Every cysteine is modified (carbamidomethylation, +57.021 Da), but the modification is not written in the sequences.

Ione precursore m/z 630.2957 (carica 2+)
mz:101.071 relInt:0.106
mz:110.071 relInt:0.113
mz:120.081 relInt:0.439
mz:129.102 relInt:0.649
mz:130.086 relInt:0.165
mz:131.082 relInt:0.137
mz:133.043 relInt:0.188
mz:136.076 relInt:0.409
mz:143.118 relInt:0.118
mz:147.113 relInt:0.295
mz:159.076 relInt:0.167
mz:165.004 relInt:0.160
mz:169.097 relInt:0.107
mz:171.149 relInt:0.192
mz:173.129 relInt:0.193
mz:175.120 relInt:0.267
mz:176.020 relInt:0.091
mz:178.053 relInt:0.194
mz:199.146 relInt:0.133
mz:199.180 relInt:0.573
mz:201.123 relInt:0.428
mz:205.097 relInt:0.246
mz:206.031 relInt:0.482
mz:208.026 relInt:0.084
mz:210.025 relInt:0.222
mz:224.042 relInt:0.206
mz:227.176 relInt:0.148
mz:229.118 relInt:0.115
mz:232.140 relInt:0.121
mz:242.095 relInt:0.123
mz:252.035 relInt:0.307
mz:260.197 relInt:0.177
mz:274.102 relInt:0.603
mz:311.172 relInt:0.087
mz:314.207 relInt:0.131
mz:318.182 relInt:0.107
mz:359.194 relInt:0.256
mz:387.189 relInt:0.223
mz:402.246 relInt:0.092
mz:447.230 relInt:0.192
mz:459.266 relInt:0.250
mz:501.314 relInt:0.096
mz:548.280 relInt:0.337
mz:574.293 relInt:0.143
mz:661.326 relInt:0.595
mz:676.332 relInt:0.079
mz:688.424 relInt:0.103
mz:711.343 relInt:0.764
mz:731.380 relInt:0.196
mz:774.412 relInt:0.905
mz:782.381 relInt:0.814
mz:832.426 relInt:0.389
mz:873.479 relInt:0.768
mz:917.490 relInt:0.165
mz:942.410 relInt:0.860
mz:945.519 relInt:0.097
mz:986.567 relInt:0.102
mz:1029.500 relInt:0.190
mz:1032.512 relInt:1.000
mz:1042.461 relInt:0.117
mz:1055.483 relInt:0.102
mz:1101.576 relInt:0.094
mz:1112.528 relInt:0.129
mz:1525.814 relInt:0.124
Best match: FGLCAYTSQGR, near certain, 99%
Modified residues: only the fixed ones; Calculated monoisotopic mass: 1258.5765 Da; Bond coverage: 9 of 10; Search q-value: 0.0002; Protein match: Valine--tRNA ligase (Vars1, Q9Z1Q9); Neutral mass: 1258.577 Da
Ions assigned:
175.12  y1
232.14  y2
447.23  y4
548.28  y5
711.34  y6
782.38  y7
942.41  y8
1055.48  y9
1112.53  y10
205.10  b2
318.18  b3
101.07  imm. Q
120.08  imm. F
133.04  imm. C(cam)
136.08  imm. Y

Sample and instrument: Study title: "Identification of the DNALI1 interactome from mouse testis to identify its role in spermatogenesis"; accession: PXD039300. The sample derives from Mus musculus. Recorded for this sample: material: testis; genotype: Dnali1 knockout; treatment: anti-DNALI1 immunoprecipitation; extract: anti-DNALI1 immunoprecipitate; method: Orbitrap Fusion HCD DDA. Protease: trypsin. Fragments with a clear isotope pattern were recalculated as singly charged ions.